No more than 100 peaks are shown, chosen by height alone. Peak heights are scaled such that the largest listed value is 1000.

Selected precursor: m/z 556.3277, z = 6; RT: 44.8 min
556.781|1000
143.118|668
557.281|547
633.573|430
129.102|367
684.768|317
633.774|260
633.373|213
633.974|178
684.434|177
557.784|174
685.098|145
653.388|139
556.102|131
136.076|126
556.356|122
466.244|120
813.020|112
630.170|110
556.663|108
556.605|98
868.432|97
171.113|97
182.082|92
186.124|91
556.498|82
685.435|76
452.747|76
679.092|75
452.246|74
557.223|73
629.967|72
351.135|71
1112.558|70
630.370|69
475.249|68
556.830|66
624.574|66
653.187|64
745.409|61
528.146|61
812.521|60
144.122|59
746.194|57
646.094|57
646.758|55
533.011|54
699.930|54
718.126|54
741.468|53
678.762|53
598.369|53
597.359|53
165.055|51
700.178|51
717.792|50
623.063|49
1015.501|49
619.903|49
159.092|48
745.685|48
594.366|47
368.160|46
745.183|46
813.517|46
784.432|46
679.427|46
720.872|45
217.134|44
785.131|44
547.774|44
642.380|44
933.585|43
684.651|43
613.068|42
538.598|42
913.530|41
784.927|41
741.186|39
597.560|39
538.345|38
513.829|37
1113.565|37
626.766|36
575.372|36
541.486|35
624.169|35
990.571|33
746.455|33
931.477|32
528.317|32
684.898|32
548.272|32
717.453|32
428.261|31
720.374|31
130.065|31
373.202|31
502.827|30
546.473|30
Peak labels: 182.082 [y1 +Y], 368.160 [y2 +W], 868.432 [y6], 1015.501 [y7 +F], 1112.558 [y8 +P], 720.374 [y11 2+ +IVD], 784.432 [y12 2+ +K], 990.571 [y16 2+], 171.113 [b2 +AV], 598.369 [b6], 428.261 [b9 2+ +GLS], 547.774 [y8-H2O 2+], 746.455 [b16-H2O 2+], 143.118 [a2], 630.370 [internal PFTRK], 136.076 [immonium Y], 159.092 [immonium W], 144.122 [a2 isotope], 548.272 [y8-H2O 2+ isotope], 720.872 [y11 2+ isotope], 784.927 [y12 2+ isotope], 1113.565 [y8 isotope]
Best candidate: AVGKNKGLSKGGKKGVKKKIVDPFTRKDWY
Conf.: good, 90%
Close rivals: none found
Modified residues: none; Theoretical neutral mass: 3331.9245 Da; Matched intensity: 19%

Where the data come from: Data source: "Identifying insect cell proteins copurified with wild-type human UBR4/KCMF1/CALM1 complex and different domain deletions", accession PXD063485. Origin (species): Trichoplusia ni. The sample: strain: High Five cells; material: purified recombinant human UBR4/KCMF1/CALM1 complex with copurified insect proteins; extract: HisTrap affinity and size-exclusion purification. For digestion, Asp-N was used. The instrument was Orbitrap Exploris 480, and the fragmentation method was HCD.